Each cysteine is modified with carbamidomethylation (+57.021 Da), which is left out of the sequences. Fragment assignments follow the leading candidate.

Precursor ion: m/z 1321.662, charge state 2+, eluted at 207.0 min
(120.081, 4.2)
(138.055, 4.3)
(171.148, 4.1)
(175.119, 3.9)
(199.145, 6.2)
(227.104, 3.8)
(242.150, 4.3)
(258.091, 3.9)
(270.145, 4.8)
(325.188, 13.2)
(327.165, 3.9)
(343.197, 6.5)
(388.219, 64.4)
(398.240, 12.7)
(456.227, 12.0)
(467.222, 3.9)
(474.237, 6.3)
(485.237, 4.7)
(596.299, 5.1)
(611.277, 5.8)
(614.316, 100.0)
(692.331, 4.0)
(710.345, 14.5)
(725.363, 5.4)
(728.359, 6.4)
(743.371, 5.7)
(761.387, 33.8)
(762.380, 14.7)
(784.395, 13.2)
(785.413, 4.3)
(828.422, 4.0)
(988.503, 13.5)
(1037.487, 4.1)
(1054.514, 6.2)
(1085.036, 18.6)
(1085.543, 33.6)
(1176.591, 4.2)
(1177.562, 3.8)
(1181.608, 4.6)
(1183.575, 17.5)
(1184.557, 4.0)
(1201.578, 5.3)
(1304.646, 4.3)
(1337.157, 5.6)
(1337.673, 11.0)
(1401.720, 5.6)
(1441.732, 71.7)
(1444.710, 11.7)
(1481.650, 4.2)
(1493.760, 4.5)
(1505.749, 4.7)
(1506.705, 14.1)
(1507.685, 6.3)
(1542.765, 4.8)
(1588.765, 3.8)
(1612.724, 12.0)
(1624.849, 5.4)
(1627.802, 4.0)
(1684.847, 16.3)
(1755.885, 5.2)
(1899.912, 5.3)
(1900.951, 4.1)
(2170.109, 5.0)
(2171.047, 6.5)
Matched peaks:
ion	m/z
y(4)	388.22
y(6)	614.32
y(7)	761.39
y(9)	988.50
y(13)	1441.73
y(15)	1627.80
y(16)	1684.85
y(17)	1755.89
y(19)	1899.91
y(22)^2	1085.04
b(2)	199.15
b(4)	343.20
b(5)	474.24
b(8)	743.37
b(14)	1201.58
y(6)-H2O	596.30
y(14)-NH3^2	762.38
b(4)-H2O	325.19
b(5)-H2O	456.23
b(8)-H2O	725.36
b(14)-H2O	1183.58
a(2)	171.15
int PE	227.10
int PTA	270.15
int PTAG	327.17
int PTAGSA	485.24
immonium F	120.08
y(22)^2 isotope	1085.54
Likeliest peptide: VVGSMPTAGSAGSVPENLNLFPEPGSK (high, 90%)
PTMs: none
Molecular formula: C115H184N30O39S
Theoretical neutral mass: 2641.3058 Da
Share of listed intensity explained: 68%
Backbone bonds with an ion: 12 of 26
Source protein: Stromal membrane-associated protein 2 (SMAP2, Q8WU79)
Protein positions: 228-254
Taxon: Homo sapiens
Precursor neutral mass: 2641.309 Da
Order not fixed by the main ion series: G3-S4, P6-A8, G9-S10, S13-V14, P15-L18, N19-L20, P22-E23, P24-K27

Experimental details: Sample: Homo sapiens. Conditions of this sample: material: cell line; strain: A2780. Proteins were proteolysed with trypsin. Frag. method: HCD.